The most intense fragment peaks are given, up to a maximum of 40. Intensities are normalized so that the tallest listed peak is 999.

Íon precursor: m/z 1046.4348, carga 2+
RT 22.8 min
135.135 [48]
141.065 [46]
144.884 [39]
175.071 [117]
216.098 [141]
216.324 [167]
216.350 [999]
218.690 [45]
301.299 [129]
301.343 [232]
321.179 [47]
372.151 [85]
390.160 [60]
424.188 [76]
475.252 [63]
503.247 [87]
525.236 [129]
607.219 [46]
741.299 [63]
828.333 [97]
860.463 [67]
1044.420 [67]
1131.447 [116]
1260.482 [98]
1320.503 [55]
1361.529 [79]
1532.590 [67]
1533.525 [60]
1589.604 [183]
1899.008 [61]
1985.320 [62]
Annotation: y3 = 321.179; y4 = 424.188; y5 = 525.236; y7 = 741.299; y8 = 828.333; y10 = 1044.420; y11 = 1131.447; y12 = 1260.482; y13 = 1361.529; y15 = 1532.590; y16 = 1589.604; b2 = 175.071; b4 = 390.160; b5 = 503.247; b4-H2O = 372.151; a5 = 475.252
Possible identities:
- SSSQLGGNTESSESSETCSSK [secure, 99%]
Modified residues: none
Chemical formula: C78H130N24O41S
Calculated mass: 2090.8546 Da
Precursor error: +0.2 ppm
Explained intensity: 39%
Bond coverage: 13 of 20
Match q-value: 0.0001
Taxon: Mus musculus

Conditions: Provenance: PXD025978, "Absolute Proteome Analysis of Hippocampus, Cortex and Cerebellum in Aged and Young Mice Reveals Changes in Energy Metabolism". The sample was prepared from Mus musculus. Experimental condition: strain: C57BL/10J; extract: SDS lysate, MED FASP LysC and trypsin digest. Proteins were digested with trypsin. Precursors were fragmented using HCD; instrument: Q Exactive HF.